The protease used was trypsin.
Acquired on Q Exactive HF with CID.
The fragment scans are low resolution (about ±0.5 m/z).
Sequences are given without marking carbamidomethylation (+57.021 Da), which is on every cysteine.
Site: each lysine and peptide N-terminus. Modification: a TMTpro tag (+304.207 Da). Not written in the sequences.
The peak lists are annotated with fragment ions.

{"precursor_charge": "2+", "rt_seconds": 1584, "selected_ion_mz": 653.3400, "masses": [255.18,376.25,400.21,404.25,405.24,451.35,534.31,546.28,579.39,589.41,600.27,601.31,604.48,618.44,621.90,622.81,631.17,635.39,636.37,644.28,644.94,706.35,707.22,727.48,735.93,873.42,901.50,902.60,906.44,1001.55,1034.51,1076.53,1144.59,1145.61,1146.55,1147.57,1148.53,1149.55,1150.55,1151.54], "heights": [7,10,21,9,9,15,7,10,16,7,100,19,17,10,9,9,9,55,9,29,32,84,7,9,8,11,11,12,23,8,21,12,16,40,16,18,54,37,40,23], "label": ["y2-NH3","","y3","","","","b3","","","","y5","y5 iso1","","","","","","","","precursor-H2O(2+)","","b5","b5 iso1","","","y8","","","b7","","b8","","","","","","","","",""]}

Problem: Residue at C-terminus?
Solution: Arginine, i.e. R.

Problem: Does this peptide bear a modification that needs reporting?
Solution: Modifications to report: none.

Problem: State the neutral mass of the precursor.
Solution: Neutral mass = 2 × (m/z − 1.00728) = 1304.665 Da.

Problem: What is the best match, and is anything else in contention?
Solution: GATGDAEQPR
Estimated probability: 0.98
Could also be: nothing close

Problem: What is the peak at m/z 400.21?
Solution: The peak at m/z 400.21 is assigned to y3, which represents the last 3 residues (QPR), charge 1+.

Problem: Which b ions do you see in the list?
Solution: b3, b5, b7 and b8.